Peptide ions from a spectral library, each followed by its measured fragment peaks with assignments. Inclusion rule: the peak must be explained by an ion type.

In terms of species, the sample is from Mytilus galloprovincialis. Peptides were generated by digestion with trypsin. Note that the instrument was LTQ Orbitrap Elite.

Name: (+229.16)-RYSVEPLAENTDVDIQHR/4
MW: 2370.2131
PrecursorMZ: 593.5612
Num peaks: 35
102.055 18 imm(E)
110.071 35 imm(H)
175.119 45 y(1)
183.149 12 internal PL-CO
187.108 9 internal SV
201.088 6 internal AE
211.145 6 internal PL
215.104 5 internal DV
230.171 16 cleaved tag
295.151 21 y(2)-NH3
312.178 19 y(2)
330.130 6 internal DVD
368.223 6 b(4)^2
386.272 6 b(1)
423.211 7 y(3)-NH3
440.236 29 y(3)
553.320 53 y(4)
619.343 10 b(3)-NH3
637.852 20 b(9)^2
651.323 8 y(5)-NH3
668.347 67 y(5)
707.439 26 a(4)
718.408 7 b(4)-NH3
735.436 6 b(4)
767.415 27 y(6)
836.484 21 a(5)
847.453 21 b(5)-NH3
864.479 100 b(5)
882.445 27 y(7)
961.531 97 b(6)
983.489 11 y(8)
1046.622 54 a(7)
1074.609 91 b(7)
1117.655 7 a(8)
1145.652 53 b(8)
How sure: 0.99

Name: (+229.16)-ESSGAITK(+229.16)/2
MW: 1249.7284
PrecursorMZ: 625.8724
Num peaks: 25
230.170 100 cleaved tag
303.130 7 internal SSGA
331.219 26 a(1)
359.213 30 b(1)
376.276 28 y(1)
418.250 8 a(2)
446.246 14 b(2)
477.324 34 y(2)
505.283 8 a(3)
533.278 12 b(3)
562.307 3 a(4)
590.300 26 b(4)
590.408 14 y(3)
633.341 30 a(5)
661.337 64 b(5)
661.443 7 y(4)
718.467 14 y(5)
746.426 11 a(6)
774.421 27 b(6)
805.501 11 y(6)
847.469 2 a(7)
857.457 2 b(7)-H2O
875.469 8 b(7)
892.532 11 y(7)
1250.737 79 p
How sure: 0.99

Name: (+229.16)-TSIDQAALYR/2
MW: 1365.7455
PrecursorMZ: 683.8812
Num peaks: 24
101.070 6 imm(Q)
136.076 29 imm(Y)
175.119 59 y(1)
230.170 100 cleaved tag
303.224 9 a(1)
315.130 9 internal DQA
321.156 13 y(2)-NH3
331.217 13 b(1)
338.183 6 y(2)
386.166 5 internal DQAA
390.255 5 a(2)
418.249 12 b(2)
503.336 5 a(3)
522.301 5 y(4)
531.334 18 b(3)
593.338 7 y(5)
646.360 47 b(4)
721.398 49 y(6)
746.418 5 a(5)
774.418 24 b(5)
819.398 5 y(7)-NH3
845.458 29 b(6)
916.492 17 b(7)
1036.534 13 y(9)
How sure: 0.99

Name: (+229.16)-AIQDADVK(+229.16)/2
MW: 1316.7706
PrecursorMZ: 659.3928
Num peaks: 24
230.170 100 cleaved tag
273.213 32 a(1)
301.207 62 b(1)
376.276 27 y(1)
386.297 15 a(2)
414.291 26 b(2)
430.157 3 internal QDAD
475.343 38 y(2)
514.354 3 a(3)
542.350 13 b(3)
590.369 6 y(3)
657.377 35 b(4)
661.408 18 y(4)
700.416 2 a(5)
728.416 7 b(5)
776.434 12 y(5)
826.413 3 b(6)-NH3
843.441 44 b(6)
886.475 2 y(6)-H2O
887.474 3 y(6)-NH3
904.493 11 y(6)
942.503 3 b(7)
1017.574 9 y(7)
1317.777 18 p
How sure: 0.99

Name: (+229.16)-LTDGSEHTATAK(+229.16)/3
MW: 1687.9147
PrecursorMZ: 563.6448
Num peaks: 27
102.054 7 imm(E)
110.071 100 imm(H)
145.097 4 internal TA-CO
173.092 3 internal TA
221.103 6 internal HT-H2O
230.170 63 cleaved tag
239.114 6 internal HT
267.109 5 internal EH
315.259 7 a(1)
343.254 12 b(1)
376.275 28 y(1)
444.300 6 b(2)
447.313 27 y(2)
485.244 4 b(7)^2
526.761 4 b(8)-H2O^2
548.360 32 y(3)
559.328 30 b(3)
601.383 3 y(4)-H2O
616.349 13 b(4)
619.398 35 y(4)
675.386 26 a(5)
685.371 8 b(5)-H2O
703.382 40 b(5)
720.446 29 y(5)
804.428 44 a(6)
814.409 3 b(6)-H2O
832.424 63 b(6)
How sure: 0.99